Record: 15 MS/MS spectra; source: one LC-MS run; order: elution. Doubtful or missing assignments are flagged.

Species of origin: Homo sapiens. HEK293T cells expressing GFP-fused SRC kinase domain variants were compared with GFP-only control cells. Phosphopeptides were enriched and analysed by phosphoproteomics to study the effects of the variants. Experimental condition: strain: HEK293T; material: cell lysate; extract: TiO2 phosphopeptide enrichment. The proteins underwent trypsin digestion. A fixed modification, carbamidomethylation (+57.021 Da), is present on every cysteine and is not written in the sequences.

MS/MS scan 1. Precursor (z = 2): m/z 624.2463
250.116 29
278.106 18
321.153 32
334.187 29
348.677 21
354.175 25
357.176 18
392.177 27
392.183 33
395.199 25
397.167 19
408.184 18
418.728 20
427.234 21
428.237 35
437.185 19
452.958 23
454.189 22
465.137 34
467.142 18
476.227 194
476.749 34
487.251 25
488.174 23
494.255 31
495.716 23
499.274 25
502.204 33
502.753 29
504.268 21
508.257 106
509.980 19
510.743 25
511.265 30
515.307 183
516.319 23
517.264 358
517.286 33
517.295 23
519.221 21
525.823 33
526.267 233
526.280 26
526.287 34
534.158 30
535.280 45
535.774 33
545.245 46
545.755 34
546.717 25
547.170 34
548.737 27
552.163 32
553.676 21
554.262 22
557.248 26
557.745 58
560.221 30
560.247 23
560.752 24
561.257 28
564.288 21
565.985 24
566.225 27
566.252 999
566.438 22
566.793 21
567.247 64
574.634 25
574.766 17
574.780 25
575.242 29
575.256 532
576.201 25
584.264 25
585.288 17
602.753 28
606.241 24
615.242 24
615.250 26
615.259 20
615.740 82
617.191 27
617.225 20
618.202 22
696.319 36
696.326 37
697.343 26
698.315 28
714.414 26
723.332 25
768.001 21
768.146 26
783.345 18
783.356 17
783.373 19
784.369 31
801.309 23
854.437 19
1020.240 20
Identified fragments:
515.307	y4
696.319	y5 +T[+79.9663]
783.356	y6 +S
392.177	y6(2+)
476.227	y8(2+) +PA
465.137	b4
552.163	b5 +S
427.234	y8-H3PO4(2+)
510.743	y9-H3PO4(2+)
454.189	b5-H3PO4
534.158	b5-H2O
575.256	precursor-H3PO4(2+)
615.242	precursor-H2O(2+)
615.740	precursor-NH3(2+)
Proposed peptides:
1) [+42.0106]-SS[+79.9663]PAST[+79.9663]PSRR | moderate
2) [+42.0106]-S[+79.9663]SPAST[+79.9663]PSRR | very weak
3) [+42.0106]-SS[+79.9663]PAS[+79.9663]TPSRR | very weak

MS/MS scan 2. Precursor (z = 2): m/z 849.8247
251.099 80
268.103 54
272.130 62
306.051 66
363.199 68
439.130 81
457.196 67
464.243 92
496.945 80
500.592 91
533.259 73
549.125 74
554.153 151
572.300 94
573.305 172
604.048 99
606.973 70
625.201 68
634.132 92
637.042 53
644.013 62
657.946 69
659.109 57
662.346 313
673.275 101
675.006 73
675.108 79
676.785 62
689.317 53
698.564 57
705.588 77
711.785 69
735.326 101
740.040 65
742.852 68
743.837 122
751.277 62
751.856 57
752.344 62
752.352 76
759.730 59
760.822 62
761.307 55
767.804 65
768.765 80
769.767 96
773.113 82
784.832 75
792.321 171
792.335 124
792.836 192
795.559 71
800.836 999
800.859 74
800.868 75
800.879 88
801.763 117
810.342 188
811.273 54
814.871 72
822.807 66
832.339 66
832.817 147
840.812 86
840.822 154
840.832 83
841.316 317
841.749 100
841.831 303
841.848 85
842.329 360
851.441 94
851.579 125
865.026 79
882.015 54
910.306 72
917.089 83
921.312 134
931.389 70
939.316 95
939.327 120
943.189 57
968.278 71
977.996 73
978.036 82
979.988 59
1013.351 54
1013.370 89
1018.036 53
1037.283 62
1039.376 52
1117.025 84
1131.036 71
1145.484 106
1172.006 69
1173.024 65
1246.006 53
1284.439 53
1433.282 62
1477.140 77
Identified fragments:
363.199	y3 +STR
464.243	y4 +T
662.346	y6 +PT
1145.484	y11
272.130	b2 +RD
439.130	b3 +S[+79.9663]
554.153	b4 +D
625.201	b5 +A
1037.283	b9
939.316	b9-H3PO4
800.836	precursor-H3PO4(2+)
840.812	precursor-H2O(2+)
841.316	precursor-NH3(2+)
Proposed peptides:
1) RDS[+79.9663]DAGSST[+79.9663]PTTSTR | weak
2) RDS[+79.9663]DAGS[+79.9663]STPTTSTR | very weak
3) RDS[+79.9663]DAGSS[+79.9663]TPTTSTR | very weak

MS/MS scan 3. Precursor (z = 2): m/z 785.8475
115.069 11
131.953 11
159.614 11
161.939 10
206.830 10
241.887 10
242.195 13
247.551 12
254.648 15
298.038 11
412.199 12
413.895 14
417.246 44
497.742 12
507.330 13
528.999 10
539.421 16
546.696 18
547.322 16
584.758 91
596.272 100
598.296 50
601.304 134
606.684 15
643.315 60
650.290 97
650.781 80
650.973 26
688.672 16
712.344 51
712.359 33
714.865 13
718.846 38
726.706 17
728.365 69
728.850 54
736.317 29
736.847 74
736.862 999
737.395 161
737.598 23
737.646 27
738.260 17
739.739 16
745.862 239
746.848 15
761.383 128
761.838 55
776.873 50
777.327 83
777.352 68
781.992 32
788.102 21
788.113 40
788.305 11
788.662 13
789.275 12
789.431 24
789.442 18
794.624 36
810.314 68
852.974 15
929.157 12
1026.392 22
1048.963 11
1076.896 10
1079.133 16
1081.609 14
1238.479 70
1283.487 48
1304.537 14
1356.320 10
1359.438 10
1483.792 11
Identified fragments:
417.246	y3 +ELR
761.383	y6 +SEQ
650.290	y10(2+)
643.315	b6
810.314	b7 +S[+79.9663]
1026.392	b9 +SE
1283.487	b11 +QE
601.304	y10-H3PO4(2+)
712.344	b7-H3PO4
736.862	precursor-H3PO4(2+)
777.327	precursor-NH3(2+)
Proposed peptides:
1) AAETRNS[+79.9663]SEQELR | very strong
Modified residues: phosphorylation on S7
Backbone bonds with an ion: 6 of 12
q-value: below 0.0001

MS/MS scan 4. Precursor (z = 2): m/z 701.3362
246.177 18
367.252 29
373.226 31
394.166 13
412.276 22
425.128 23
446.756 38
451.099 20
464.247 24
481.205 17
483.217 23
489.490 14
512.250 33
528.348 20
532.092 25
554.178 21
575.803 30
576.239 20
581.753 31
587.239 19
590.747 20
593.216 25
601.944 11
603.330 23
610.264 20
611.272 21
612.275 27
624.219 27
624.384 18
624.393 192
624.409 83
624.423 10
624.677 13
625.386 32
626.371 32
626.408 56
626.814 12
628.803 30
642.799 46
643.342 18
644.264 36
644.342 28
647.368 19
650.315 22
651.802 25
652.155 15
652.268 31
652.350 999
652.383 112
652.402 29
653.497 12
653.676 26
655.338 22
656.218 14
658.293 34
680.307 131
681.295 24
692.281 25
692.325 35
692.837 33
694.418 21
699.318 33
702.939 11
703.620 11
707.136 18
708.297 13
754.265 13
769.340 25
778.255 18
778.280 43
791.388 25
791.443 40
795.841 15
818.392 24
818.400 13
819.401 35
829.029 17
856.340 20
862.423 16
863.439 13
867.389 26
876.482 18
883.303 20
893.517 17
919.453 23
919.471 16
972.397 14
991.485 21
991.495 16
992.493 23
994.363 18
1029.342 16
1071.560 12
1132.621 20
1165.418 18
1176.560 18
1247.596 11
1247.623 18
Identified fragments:
624.393	y5
791.388	y6 +S[+79.9663]
862.423	y7 +A
919.453	y8 +G
1176.560	y11 +GEA
1247.596	y12 +A
483.217	b6
611.272	b8 +GA
778.280	b9 +S[+79.9663]
972.397	b11 +PP
412.276	y3-H2O
446.756	y9-H3PO4(2+)
394.166	b5-H2O
680.307	b9-H3PO4
652.350	precursor-H3PO4(2+)
692.325	precursor-H2O(2+)
Proposed peptides:
1) GPAGEAGAS[+79.9663]PPVRR | very strong
Modified residues: phosphorylation on S9
Backbone bonds with an ion: 7 of 13
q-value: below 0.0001

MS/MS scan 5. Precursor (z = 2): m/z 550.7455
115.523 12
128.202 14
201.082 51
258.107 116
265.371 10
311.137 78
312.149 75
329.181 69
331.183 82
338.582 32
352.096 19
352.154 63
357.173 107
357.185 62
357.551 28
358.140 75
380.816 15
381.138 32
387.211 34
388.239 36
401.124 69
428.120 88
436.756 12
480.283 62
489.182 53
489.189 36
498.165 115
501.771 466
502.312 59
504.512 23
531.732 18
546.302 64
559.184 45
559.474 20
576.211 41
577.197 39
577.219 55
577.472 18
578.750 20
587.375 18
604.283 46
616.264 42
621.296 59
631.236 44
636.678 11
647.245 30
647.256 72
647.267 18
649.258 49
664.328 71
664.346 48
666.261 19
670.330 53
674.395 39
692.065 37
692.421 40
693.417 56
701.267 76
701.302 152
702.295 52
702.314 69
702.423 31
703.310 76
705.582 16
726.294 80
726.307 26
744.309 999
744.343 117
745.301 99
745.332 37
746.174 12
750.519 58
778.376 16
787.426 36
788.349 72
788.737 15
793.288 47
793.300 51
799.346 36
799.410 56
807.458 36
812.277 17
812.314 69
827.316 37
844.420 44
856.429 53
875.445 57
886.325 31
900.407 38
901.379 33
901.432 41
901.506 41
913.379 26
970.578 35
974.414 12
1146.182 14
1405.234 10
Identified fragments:
489.189	y3 +AY[+79.9663]R
576.211	y4 +S
647.256	y5 +A
744.309	y6 +P
900.407	y8 +GV
258.107	b3 +AEG
357.173	b4 +V
401.124	y2-NH3
559.184	y4-NH3
726.294	y6-H2O
329.181	a4
Proposed peptides:
1) AEGVPASAY[+79.9663]R | very strong
Modified residues: phosphorylation on Y9
Backbone bonds with an ion: 6 of 9
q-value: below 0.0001

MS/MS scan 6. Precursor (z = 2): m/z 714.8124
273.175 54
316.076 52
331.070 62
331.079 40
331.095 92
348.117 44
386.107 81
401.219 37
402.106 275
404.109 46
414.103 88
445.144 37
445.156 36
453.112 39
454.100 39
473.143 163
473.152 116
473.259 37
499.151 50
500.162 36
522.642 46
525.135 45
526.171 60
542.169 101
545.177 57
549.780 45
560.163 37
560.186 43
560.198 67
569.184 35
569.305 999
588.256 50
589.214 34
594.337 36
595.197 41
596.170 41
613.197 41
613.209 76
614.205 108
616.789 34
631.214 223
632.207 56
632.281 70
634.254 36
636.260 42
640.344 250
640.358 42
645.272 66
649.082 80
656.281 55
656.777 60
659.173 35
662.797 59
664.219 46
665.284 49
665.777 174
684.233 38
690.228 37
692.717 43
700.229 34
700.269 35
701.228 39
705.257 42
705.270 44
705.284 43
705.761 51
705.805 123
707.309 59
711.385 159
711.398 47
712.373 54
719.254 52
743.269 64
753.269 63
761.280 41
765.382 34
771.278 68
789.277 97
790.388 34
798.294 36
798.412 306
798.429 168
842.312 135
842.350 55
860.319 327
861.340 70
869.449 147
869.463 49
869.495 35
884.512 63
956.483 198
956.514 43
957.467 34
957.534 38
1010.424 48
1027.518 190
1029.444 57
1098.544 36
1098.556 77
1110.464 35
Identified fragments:
401.219	y3 +EPR
569.305	y5 +PA
640.344	y6 +A
711.385	y7 +A
798.412	y8 +S
869.449	y9 +A
956.483	y10 +S
1027.518	y11 +A
1098.556	y12 +A
549.780	y12(2+)
331.070	b2 +SY[+79.9663]
402.106	b3 +A
473.143	b4 +A
631.214	b6 +SA
789.277	b8 +SA
860.319	b9 +A
542.169	b5-H2O
613.197	b6-H2O
700.229	b7-H2O
771.278	b8-H2O
842.312	b9-H2O
705.805	precursor-H2O(2+)
Proposed peptides:
1) SY[+79.9663]AASASAAPAEPR | very strong
Modified residues: phosphorylation on Y2
Backbone bonds with an ion: 9 of 13

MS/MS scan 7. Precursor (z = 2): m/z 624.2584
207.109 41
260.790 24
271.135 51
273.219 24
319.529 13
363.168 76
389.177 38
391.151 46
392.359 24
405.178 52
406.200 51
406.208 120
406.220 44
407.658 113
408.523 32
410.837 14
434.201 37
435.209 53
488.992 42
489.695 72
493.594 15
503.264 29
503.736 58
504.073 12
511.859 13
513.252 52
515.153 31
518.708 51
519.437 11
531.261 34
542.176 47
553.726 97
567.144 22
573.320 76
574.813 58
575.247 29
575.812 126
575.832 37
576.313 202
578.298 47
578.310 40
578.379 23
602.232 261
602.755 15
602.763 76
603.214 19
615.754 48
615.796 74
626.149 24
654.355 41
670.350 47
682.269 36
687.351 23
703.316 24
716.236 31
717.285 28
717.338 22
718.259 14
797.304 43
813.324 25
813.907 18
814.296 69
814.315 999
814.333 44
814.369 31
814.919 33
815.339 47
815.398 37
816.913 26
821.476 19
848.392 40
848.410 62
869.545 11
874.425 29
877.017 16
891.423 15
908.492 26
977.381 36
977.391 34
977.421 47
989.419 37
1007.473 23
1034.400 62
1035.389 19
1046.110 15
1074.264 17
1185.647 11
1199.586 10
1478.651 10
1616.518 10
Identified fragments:
602.232	y4
814.315	y6 +PD
407.658	y6(2+)
977.381	y7 +Y
1034.400	y8 +G
434.201	b5
531.261	b6 +P
513.252	b6-H2O
406.208	a5
503.264	a6
615.754	precursor-NH3(2+)
363.168	internal AAGY
Proposed peptides:
1) AAAGYPDPY[+79.9663]SR | very strong
Modified residues: phosphorylation on Y9
Backbone bonds with an ion: 5 of 10
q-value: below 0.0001

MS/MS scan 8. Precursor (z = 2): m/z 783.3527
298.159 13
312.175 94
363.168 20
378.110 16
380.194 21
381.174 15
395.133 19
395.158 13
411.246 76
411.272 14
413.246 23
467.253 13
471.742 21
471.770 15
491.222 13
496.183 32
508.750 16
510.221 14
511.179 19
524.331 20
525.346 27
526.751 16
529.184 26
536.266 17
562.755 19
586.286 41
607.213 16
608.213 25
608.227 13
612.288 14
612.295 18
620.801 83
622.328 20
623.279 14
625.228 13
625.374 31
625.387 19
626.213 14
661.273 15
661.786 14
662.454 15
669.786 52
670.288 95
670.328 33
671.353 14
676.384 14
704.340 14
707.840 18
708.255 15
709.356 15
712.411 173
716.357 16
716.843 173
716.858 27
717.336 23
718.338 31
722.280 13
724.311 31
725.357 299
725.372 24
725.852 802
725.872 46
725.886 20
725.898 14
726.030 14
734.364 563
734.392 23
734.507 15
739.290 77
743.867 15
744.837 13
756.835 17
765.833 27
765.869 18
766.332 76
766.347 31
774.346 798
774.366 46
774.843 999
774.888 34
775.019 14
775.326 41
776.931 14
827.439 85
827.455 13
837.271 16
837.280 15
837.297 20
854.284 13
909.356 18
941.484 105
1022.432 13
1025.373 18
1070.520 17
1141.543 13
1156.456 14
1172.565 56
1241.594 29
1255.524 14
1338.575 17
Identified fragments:
312.175	y2 +HR
411.246	y3 +V
524.331	y4 +L
625.374	y5 +T
712.411	y6 +S
827.439	y7 +D
941.484	y8 +N
1070.520	y9 +E
586.286	y10(2+) +T
1338.575	y11 +S[+79.9663]
669.786	y11(2+)
395.133	b3 +QVS[+79.9663]
496.183	b4 +T
625.228	b5 +E
854.284	b7 +ND
526.751	y9-H2O(2+)
620.801	y11-H3PO4(2+)
661.273	y11-NH3(2+)
670.328	y12-H3PO4(2+)
378.110	b3-NH3
607.213	b5-H2O
837.271	b7-NH3
734.364	precursor-H3PO4(2+)
774.346	precursor-H2O(2+)
774.843	precursor-NH3(2+)
Proposed peptides:
1) QVS[+79.9663]TENDSTLVHR | very strong
Modified residues: phosphorylation on S3
Backbone bonds with an ion: 10 of 12

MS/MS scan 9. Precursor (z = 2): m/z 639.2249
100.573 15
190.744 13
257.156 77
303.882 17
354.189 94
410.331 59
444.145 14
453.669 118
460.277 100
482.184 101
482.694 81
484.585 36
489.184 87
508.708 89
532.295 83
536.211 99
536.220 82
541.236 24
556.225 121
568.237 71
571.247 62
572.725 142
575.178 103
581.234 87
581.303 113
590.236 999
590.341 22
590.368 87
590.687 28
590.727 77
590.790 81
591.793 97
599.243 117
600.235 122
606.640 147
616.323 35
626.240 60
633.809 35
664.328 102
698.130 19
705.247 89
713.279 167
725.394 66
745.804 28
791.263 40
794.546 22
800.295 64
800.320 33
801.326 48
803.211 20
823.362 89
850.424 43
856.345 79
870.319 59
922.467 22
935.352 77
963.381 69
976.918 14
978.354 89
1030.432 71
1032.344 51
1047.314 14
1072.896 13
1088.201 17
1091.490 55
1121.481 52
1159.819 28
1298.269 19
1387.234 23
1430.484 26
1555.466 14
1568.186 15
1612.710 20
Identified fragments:
489.184	y3 +Y[+79.9663]AR
626.240	y4 +H
713.279	y5 +S
800.320	y6 +S
963.381	y7 +Y
482.184	y7(2+)
590.236	precursor-H3PO4(2+)
Proposed peptides:
1) S[+79.9663]FYSSHY[+79.9663]AR | very strong
Modified residues: phosphorylation on S1 and phosphorylation on Y7
Backbone bonds with an ion: 5 of 8
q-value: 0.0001

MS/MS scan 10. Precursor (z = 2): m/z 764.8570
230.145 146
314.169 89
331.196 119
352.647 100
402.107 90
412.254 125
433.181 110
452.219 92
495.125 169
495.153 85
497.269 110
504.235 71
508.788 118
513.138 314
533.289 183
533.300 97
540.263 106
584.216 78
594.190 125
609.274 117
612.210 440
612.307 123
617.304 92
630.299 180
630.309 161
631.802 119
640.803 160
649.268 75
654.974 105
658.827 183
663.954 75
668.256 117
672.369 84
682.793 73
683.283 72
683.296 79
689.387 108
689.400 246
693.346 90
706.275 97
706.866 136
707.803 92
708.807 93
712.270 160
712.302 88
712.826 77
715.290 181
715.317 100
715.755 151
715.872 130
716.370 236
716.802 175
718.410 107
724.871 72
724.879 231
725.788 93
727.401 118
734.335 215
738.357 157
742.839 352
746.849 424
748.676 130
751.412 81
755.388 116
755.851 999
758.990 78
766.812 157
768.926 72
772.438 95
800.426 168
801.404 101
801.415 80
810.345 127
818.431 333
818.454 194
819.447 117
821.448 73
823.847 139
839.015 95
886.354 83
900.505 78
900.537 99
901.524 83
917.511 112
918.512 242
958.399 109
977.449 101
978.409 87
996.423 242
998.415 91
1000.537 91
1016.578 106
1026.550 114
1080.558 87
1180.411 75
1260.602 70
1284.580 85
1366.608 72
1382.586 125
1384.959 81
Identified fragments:
533.300	y5
818.431	y8 +VEG
810.345	b6
996.423	b8 +EG
800.426	y8-H2O
801.415	y8-NH3
978.409	b8-H2O
715.872	precursor-H3PO4(2+)
755.851	precursor-H2O(2+)
Proposed peptides:
1) RCS[+79.9663]RAVEGSGLTR | strong
Modified residues: phosphorylation on S3
Backbone bonds with an ion: 3 of 12
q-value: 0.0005

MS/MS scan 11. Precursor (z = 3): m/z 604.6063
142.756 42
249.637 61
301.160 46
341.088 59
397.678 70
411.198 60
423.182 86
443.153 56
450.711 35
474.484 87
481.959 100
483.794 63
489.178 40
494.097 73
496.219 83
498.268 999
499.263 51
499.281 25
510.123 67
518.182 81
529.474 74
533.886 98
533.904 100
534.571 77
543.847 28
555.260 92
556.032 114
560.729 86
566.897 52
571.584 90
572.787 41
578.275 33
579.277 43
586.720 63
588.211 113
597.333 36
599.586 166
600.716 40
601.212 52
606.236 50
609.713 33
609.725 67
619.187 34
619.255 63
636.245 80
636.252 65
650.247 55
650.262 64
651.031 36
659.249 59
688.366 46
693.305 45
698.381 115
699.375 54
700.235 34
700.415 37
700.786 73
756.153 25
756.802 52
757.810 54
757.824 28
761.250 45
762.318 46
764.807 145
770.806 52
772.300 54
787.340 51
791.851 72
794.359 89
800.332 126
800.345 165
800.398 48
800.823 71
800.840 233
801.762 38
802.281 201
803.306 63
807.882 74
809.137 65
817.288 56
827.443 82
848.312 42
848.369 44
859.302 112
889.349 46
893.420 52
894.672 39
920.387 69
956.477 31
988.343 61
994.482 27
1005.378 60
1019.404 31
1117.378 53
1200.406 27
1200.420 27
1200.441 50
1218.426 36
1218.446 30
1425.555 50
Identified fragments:
578.275	y4
693.305	y5 +D
794.359	y6 +T
397.678	y6(2+)
893.420	y7 +V
994.482	y8 +T
619.255	y9(2+) +Y[+79.9663]
700.786	y10(2+) +Y
764.807	y11(2+) +Q
800.332	y12(2+) +A
533.886	y12(3+)
571.584	y13(3+) +L
848.369	y13-NH3(2+)
Proposed peptides:
1) VLAQYY[+79.9663]TVTDEHHR | weak
2) VLAQY[+79.9663]YTVTDEHHR | very weak

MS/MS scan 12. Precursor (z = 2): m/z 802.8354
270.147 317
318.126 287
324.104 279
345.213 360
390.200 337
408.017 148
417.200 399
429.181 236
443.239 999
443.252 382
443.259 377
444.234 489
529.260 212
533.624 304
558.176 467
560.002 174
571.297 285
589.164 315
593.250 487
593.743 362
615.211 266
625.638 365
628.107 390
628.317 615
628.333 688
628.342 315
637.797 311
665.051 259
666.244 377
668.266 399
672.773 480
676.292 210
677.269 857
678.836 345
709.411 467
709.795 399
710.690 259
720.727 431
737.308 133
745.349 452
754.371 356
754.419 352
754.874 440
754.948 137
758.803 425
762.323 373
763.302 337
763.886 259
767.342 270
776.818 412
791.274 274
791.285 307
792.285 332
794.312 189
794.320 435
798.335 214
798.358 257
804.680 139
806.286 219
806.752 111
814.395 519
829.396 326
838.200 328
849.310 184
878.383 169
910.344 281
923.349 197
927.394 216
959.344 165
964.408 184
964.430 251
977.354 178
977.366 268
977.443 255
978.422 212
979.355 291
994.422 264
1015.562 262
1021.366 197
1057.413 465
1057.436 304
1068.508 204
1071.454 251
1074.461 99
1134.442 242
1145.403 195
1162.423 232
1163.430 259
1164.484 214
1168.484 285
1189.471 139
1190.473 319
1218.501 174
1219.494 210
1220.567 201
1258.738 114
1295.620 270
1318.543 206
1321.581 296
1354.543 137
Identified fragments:
443.239	y4
571.297	y5 +Q
628.317	y6 +G
814.395	y7 +W
1057.436	y8 +Y[+79.9663]
593.250	y9(2+) +Q
791.274	b6
977.354	b7 +W
1162.423	b9 +GQ
677.269	y11-NH3(2+)
758.803	y12-NH3(2+)
959.344	b7-H2O
1145.403	b9-NH3
1134.442	a9
794.320	precursor-NH3(2+)
1163.430	b9 M+1
Proposed peptides:
1) AYGQQY[+79.9663]WGQPGNR | very strong
Modified residues: phosphorylation on Y6
Backbone bonds with an ion: 6 of 12
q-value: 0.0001

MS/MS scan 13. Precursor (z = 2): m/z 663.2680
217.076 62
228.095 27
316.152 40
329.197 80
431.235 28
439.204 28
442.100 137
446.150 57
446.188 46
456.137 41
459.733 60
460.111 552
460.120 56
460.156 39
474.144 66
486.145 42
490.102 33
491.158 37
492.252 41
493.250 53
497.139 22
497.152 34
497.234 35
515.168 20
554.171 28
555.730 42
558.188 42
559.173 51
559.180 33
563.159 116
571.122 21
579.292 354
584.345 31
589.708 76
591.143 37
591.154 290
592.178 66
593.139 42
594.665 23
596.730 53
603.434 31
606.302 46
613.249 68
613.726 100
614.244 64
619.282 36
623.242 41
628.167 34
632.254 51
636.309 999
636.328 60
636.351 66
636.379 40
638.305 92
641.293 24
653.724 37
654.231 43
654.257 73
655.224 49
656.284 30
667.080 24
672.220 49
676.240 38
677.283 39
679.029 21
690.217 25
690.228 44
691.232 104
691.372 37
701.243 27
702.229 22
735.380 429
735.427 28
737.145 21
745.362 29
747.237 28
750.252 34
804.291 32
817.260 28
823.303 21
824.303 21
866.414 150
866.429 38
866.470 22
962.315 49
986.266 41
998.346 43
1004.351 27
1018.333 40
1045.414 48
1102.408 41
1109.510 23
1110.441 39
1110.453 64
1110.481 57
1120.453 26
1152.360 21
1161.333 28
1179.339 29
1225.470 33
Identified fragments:
329.197	y3 +GPR
492.252	y4 +Y
579.292	y5 +S
636.309	y6 +G
735.380	y7 +V
866.414	y8 +M
460.111	b3 +TDY[+79.9663]
591.154	b4 +M
690.217	b5 +V
747.237	b6 +G
619.282	y6-NH3
442.100	b3-H2O
672.220	b5-H2O
563.159	a4
654.257	precursor-H2O(2+)
474.144	internal Y[+79.9663]MV
490.102	internal DY[+79.9663]M
Proposed peptides:
1) TDY[+79.9663]MVGSYGPR | very strong
Modified residues: phosphorylation on Y3
Backbone bonds with an ion: 6 of 10

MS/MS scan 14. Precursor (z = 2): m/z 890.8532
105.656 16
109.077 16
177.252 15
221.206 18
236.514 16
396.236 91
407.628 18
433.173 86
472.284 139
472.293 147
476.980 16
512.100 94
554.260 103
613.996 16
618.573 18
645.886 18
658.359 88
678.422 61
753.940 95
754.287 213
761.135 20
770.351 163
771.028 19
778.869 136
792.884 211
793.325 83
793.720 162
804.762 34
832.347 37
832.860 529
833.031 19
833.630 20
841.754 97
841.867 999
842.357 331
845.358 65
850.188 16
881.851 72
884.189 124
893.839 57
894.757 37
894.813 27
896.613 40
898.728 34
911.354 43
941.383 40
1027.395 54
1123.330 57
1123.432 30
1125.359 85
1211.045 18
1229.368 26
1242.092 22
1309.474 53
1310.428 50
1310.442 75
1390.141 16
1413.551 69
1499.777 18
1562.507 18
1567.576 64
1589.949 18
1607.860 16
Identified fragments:
472.284	y4
658.359	y6 +GE
1027.395	y9 +SS[+79.9663]D
1567.576	y13
754.287	b6
1123.330	b9 +SS[+79.9663]D
396.236	b4-H3PO4
841.867	precursor-H3PO4(2+)
881.851	precursor-H2O(2+)
Proposed peptides:
1) RGS[+79.9663]LEMSS[+79.9663]DGEPLSR | weak
2) RGS[+79.9663]LEMS[+79.9663]SDGEPLSR | very weak

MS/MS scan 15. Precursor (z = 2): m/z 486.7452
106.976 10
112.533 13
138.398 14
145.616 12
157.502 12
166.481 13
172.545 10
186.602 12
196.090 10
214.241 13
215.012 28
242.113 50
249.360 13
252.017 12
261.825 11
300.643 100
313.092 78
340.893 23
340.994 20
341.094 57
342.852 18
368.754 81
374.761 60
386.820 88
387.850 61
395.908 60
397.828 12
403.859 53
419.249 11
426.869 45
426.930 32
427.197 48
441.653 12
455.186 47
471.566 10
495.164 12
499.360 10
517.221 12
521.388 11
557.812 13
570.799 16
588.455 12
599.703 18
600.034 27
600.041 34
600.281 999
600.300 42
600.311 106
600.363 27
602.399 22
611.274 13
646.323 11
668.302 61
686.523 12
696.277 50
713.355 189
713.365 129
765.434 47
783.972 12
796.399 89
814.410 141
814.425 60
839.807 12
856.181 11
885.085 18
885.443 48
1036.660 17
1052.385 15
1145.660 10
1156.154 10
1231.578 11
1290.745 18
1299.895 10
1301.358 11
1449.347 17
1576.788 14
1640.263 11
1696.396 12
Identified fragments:
600.281	y4
300.643	y4(2+)
713.365	y5 +L
814.410	y6 +T
885.443	y7 +A
796.399	y6-H2O
242.113	b3-H2O
Proposed peptides:
1) SATLPY[+79.9663]IK | very strong
Modified residues: phosphorylation on Y6
Backbone bonds with an ion: 4 of 7
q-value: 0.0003